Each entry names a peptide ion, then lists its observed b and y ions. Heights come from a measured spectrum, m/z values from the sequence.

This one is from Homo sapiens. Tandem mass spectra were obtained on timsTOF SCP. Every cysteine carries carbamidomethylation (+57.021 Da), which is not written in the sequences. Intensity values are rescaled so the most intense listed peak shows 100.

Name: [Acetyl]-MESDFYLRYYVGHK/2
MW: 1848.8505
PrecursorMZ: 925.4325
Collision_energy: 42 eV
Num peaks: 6
341.193 62 y3
440.262 53 y4
505.160 100 b4
766.388 79 y6
922.489 38 y7
1035.573 16 y8

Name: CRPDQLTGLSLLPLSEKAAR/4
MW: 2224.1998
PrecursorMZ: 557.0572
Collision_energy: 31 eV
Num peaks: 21
317.139 23 b2
317.193 19 y3
329.142 27 b5^2
385.684 53 b6^2
436.208 25 b7^2
436.253 46 y8^2
445.288 50 y4
464.719 39 b8^2
492.795 21 y9^2
529.219 68 b4
549.338 33 y10^2
574.331 18 y5
592.854 26 y11^2
657.277 100 b5
661.363 25 y6
770.361 52 b6
774.447 22 y7
871.500 59 y8
928.431 21 b8
984.584 18 y9
1041.515 12 b9

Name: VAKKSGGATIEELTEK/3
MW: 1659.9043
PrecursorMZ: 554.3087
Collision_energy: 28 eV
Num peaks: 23
350.211 46 b8^2
374.690 58 y6^2
377.203 89 y3
400.735 58 b9^2
427.303 36 b4
431.232 29 y7^2
457.277 77 b10^2
490.287 27 y4
521.798 72 b11^2
586.320 29 b12^2
619.330 28 y5
628.378 23 b7
642.862 44 b13^2
681.859 52 y13^2
699.415 22 b8
745.907 42 y14^2
748.372 100 y6
757.907 46 b15^2
800.462 26 b9
861.456 34 y7
962.504 31 y8
1090.563 12 y10
1147.584 6 y11

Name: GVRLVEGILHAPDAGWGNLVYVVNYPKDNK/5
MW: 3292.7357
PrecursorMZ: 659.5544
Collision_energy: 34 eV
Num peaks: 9
376.183 54 y3
573.343 63 b11^2
679.383 31 b13^2
711.415 52 b7
714.902 58 b14^2
764.394 100 y6
824.499 24 b8
878.437 49 y7
937.583 49 b9

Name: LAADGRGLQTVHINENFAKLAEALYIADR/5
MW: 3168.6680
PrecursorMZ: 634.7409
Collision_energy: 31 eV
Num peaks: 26
290.146 24 y2
319.169 35 y5^2
361.183 100 y3
371.193 27 b4
474.267 58 y4
492.267 19 b10^2
610.331 22 b12^2
631.859 22 y11^2
637.330 24 y5
641.337 11 b7
666.873 17 b13^2
667.377 44 y12^2
750.414 18 y6
754.421 8 b8
788.416 25 b15^2
821.452 41 y7
845.437 14 b16^2
862.454 5 y15^2
882.479 16 b9
918.971 19 b17^2
919.476 23 y16^2
950.494 20 y8
954.490 14 b18^2
983.527 29 b10
1021.531 15 y9
1044.547 27 y18^2

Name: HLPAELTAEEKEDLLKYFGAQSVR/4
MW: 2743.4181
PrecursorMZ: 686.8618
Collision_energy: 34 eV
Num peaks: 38
251.150 100 b2
274.645 75 b5^2
381.711 53 b7^2
382.706 47 y7^2
417.229 34 b8^2
419.240 27 b4
464.238 47 y8^2
489.278 29 y4
528.285 29 y9^2
548.283 51 b5
560.315 38 y5
584.827 63 y10^2
610.320 53 b11^2
617.337 92 y6
641.369 69 y11^2
661.367 38 b6
674.841 30 b12^2
698.883 43 y12^2
732.354 31 b13^2
762.414 62 b7
763.404 25 y13^2
764.405 77 y7
788.896 68 b14^2
827.452 45 y14^2
833.452 45 b8
845.438 35 b15^2
891.973 14 y15^2
909.486 57 b16^2
927.468 50 y8
956.494 53 y16^2
962.494 25 b9
992.013 6 y17^2
1042.537 39 y18^2
1055.563 44 y9
1091.537 16 b10
1093.062 20 b19^2
1099.079 33 y19^2
1168.647 35 y10

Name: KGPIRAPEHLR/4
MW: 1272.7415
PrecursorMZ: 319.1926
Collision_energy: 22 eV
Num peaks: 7
288.203 67 y2
425.251 87 b8^2
425.262 54 y3
496.293 98 y8^2
554.305 100 y4
651.357 72 y5
722.394 16 y6

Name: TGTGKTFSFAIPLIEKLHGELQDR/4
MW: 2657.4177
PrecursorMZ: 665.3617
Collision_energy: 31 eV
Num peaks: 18
427.709 57 y7^2
499.751 56 b10^2
546.288 54 b6
548.299 74 y9^2
612.820 59 y10^2
660.331 9 y5
669.362 46 y11^2
717.353 24 y6
725.904 100 y12^2
774.431 39 y13^2
780.389 59 b8
782.424 19 b15^2
830.973 53 y14^2
854.411 9 y7
927.457 22 b9
967.496 20 y8
998.494 53 b10
1111.578 32 b11

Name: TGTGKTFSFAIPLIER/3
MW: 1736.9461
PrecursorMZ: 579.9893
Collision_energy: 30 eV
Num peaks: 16
304.162 19 y2
314.195 33 y5^2
417.246 28 y3
445.241 16 b5
499.751 41 b10^2
530.330 23 y4
546.288 20 b6
556.293 23 b11^2
627.382 100 y5
693.357 8 b7
740.466 17 y6
780.389 27 b8
790.446 12 y14^2
927.457 4 b9
958.572 9 y8
998.494 12 b10

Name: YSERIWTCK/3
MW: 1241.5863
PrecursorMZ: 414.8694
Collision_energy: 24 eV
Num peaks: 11
307.143 46 y2
380.145 33 b3
408.191 37 y3
432.231 60 y6^2
496.753 29 y7^2
536.246 56 b4
540.269 100 y8^2
594.270 48 y4
649.330 31 b5
863.456 28 y6
936.457 7 b7

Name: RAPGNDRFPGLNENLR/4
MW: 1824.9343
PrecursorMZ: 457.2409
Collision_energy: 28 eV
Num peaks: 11
325.198 100 b3
382.220 41 b4
384.199 77 b7^2
402.246 46 y3
531.289 75 y4
534.770 87 b10^2
591.312 58 b11^2
611.290 49 b6
645.331 42 y5
758.416 9 y6
767.391 19 b7

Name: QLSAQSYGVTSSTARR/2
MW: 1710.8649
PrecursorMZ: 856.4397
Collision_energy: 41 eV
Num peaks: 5
329.182 52 b3
590.337 10 y5
615.310 100 b6
778.417 54 y7
934.506 29 y9